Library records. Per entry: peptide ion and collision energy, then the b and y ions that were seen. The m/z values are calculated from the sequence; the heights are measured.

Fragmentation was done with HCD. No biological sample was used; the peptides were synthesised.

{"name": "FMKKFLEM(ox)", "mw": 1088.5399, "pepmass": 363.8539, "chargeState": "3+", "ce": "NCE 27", "ions": [[166.053,100,"y1"],[268.157,9,"b4(2+)"],[279.116,23,"b2"],[295.096,14,"y2"],[341.691,14,"b5(2+)"],[398.233,36,"b6(2+)"],[406.223,9,"y6(2+)"],[462.754,59,"b7(2+)"],[471.743,55,"y7(2+)"],[535.306,18,"b4"],[682.375,14,"b5"],[683.343,18,"y5"],[795.459,5,"b6"],[811.438,14,"y6"]]}

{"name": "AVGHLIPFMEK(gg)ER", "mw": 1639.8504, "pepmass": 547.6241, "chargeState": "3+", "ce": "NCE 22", "ions": [[171.113,2,"b2"],[175.119,3,"y1"],[273.653,1,"y3(2+)"],[296.184,1,"b6(2+)"],[304.162,10,"y2"],[338.175,5,"y4(2+)"],[344.711,23,"b7(2+)"],[403.695,19,"y5(2+)"],[418.245,9,"b8(2+)"],[478.277,5,"b5"],[483.765,8,"b9(2+)"],[525.755,40,"y7(2+)"],[546.299,21,"y3"],[548.286,100,"b10(2+)"],[582.297,3,"y8(2+)"],[591.361,40,"b6"],[669.355,4,"b11(2+)"],[675.342,43,"y4"],[688.414,2,"b7"],[707.369,2,"y10(2+)"],[733.877,1,"b12(2+)"],[735.880,9,"y11(2+)"],[806.383,35,"y5"],[835.482,33,"b8"],[953.451,6,"y6"],[966.523,8,"b9"],[1050.504,5,"y7"],[1095.566,1,"b10"]]}

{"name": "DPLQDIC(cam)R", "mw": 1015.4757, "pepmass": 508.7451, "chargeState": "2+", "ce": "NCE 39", "ions": [[175.119,32,"y1"],[213.087,53,"b2"],[326.171,13,"b3"],[335.150,21,"y2"],[448.234,79,"y3"],[451.232,2,"y7(2+)"],[454.230,4,"b4"],[563.261,62,"y4"],[691.319,100,"y5"],[804.403,65,"y6"],[901.456,2,"y7"]]}